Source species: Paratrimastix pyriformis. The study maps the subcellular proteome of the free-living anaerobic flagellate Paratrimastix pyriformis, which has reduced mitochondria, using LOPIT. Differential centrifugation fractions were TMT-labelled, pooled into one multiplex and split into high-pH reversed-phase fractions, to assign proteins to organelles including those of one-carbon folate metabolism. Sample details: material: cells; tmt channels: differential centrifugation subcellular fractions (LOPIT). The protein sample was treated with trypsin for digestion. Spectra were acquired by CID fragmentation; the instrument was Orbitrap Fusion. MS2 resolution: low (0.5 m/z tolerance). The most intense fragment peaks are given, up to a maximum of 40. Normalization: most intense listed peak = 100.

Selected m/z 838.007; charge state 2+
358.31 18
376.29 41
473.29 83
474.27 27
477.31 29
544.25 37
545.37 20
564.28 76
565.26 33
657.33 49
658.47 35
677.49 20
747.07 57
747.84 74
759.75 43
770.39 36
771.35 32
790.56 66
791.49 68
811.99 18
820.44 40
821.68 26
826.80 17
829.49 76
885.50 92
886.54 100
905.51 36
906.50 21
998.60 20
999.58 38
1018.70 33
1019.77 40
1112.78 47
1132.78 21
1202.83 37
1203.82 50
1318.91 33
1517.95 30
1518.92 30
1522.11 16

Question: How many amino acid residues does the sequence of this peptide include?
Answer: 11 residues long.

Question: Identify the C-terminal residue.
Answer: K = lysine.

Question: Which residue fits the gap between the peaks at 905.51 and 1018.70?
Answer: A difference of 113.19 is observed; it matches leucine or isoleucine (L/I), residue mass 113.08.

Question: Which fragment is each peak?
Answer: y1+ +K[+229.1629] at 376.29, y2+ +T at 477.31, y3+ +S at 564.28, y4+ +I at 677.49, y5+ +L at 790.56, y6+ +D at 905.51, y7+ +L at 1018.70, y9+ +AL at 1202.83, b1+ +[+229.1629]-Q at 358.31, b2+ +D at 473.29, b3+ +A at 544.25, b4+ +L at 657.33, b5+ +L at 770.39, b6+ +D at 885.50, b7+ +L at 998.60, b2+ iso1 at 474.27, y3+ iso1 at 565.26, y6+ iso1 at 906.50

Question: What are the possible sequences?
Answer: [+229.1629]-QDALLDLISTK[+229.1629] (0.99)

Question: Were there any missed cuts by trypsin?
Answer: Zero missed sites.

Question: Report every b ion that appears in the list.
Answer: b1, b2, b3, b4, b5, b6 and b7.